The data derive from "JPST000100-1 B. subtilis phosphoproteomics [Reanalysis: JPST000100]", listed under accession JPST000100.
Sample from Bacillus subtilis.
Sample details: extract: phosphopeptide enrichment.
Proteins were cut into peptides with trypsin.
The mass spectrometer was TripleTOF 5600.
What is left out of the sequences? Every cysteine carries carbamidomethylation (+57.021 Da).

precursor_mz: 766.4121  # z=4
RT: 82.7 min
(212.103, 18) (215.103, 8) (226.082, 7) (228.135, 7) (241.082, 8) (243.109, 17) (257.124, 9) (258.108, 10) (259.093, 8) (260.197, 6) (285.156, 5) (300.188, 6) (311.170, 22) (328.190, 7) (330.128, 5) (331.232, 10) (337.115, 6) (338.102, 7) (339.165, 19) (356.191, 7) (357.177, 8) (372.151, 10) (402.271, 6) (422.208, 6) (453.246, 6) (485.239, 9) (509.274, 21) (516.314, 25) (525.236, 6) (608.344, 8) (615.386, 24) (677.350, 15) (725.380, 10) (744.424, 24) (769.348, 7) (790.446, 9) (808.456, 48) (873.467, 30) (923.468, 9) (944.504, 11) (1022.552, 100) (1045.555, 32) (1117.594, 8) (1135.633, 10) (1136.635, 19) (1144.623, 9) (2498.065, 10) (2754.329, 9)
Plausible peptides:
1. VPTPNVSLVDLVAELNQEVTAEEVNAALK, high
Mass error: +0.3 ppm
Share of listed intensity explained: 80%
From protein: Glyceraldehyde-3-phosphate dehydrogenase 1 (gapA, P09124)
Organism: Bacillus subtilis
Observed mass: 3061.619 Da
Residues the ladder does not order: V1-N5, S7-L8, V9-D10, V12-E18, L28-K29
Matched peaks: 1022.552 = b10 | 808.456 = b8 | 1045.555 = y10 | 873.467 = y8 | 516.314 = y5 | 744.424 = y7 | 615.386 = y6 | 311.170 = int. PNV | 509.274 = b5 | 339.165 = int. ELN-H2O | 212.103 = int. PN | 243.109 = int. NQ | 944.504 = y9 | 1135.633 = b11 | 372.151 = int. NQE | 331.232 = y3 | 258.108 = int. QE | 485.239 = int. ELNQ | 790.446 = b8-H2O | 257.124 = int. NAA | 1144.623 = y11 | 241.082 = int. EE-H2O | 357.177 = int. ELN | 608.344 = b6 | 259.093 = int. EE | 215.103 = int. VD | 356.191 = int. LNQ | 228.135 = int. LN | 260.197 = y2 | 402.271 = y4 | 330.128 = int. AEE | 285.156 = int. VNA